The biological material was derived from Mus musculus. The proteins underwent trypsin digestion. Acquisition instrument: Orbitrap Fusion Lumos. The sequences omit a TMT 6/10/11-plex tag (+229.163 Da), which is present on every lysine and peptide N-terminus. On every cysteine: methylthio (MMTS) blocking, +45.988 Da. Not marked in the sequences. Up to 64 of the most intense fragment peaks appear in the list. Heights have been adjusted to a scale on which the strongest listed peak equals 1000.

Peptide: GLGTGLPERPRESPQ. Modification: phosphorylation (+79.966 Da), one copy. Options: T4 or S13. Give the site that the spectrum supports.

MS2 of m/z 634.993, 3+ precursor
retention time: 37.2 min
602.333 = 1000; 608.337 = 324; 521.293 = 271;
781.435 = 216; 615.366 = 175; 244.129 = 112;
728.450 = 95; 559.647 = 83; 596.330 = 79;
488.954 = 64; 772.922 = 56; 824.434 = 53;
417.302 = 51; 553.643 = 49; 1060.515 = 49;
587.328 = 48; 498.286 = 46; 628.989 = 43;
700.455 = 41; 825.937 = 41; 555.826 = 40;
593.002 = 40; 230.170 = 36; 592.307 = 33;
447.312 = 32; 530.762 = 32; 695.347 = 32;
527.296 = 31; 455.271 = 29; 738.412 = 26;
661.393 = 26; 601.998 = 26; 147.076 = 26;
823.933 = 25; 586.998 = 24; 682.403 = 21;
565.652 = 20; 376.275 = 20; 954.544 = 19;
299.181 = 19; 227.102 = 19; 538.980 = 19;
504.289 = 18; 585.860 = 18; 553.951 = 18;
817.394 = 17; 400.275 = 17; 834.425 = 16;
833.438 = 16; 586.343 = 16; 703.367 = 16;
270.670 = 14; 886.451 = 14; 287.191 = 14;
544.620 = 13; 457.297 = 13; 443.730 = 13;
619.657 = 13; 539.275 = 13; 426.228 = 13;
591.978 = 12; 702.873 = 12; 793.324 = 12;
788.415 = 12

When tested against b9 2+ at 555.826, b5 at 615.366 and b6 at 728.450, the placement at S13 holds and the placement at T4 does not. Site = S13; peptide = GLGTGLPERPRES[+79.9663]PQ.

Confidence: very strong
Assignments: {"y1": 147.076, "y2-NH3": 227.102, "intact tag": 230.170, "y2": 244.129, "b1": 287.191, "b2": 400.275, "y7-H3PO4 2+": 426.228, "b3": 457.297, "y9-H3PO4 2+": 539.275, "b9 2+": 555.826, "precursor-H3PO4 3+": 602.333, "b5": 615.366, "precursor-H2O 3+": 628.989, "b11 2+": 682.403, "y6-H3PO4": 695.347, "a6": 700.455, "y13-H3PO4 2+": 703.367, "b6": 728.450, "b12-NH3 2+": 738.412, "b13-H3PO4 2+": 781.435, "y6": 793.324, "b8": 954.544}